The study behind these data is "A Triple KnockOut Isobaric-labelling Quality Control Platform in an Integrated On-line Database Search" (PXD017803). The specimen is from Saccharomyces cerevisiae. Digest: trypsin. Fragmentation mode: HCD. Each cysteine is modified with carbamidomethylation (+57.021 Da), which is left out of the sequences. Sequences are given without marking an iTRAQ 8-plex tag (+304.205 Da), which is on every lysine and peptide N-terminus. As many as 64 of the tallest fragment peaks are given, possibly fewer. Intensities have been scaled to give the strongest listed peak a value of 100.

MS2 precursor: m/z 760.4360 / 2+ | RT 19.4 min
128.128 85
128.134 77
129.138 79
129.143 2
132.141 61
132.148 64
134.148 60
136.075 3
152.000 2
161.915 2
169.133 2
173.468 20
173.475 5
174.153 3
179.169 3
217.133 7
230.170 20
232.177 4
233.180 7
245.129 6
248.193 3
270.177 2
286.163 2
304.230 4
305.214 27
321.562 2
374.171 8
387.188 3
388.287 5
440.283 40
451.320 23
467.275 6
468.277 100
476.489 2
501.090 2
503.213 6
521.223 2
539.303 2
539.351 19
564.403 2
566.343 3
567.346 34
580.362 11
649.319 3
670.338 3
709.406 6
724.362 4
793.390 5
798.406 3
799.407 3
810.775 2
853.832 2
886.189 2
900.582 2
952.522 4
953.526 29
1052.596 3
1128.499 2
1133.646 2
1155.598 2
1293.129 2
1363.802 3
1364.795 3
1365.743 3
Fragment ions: 451.320 -> y1 +K; 580.362 -> y2 +E; 709.406 -> y3 +E; 953.526 -> y5 +PF; 1052.596 -> y6 +V; 468.277 -> b1 +Y; 567.346 -> b2 +V; 440.283 -> a1; 539.351 -> a2; 374.171 -> internal PFE; 503.213 -> internal PFEE; 136.075 -> immonium Y; 305.214 -> intact tag
Potential peptides:
- YVPFEEK	secure, 99%
Formula: C58[13C]14H110N14[15N]2O19
Precursor error: +2.0 ppm
Matched intensity: 34%
Bonds covered: 5 of 6
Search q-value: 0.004
Organism: Saccharomyces cerevisiae
Neutral mass: 1518.857 Da
Residues whose order the peaks leave open: P3-F4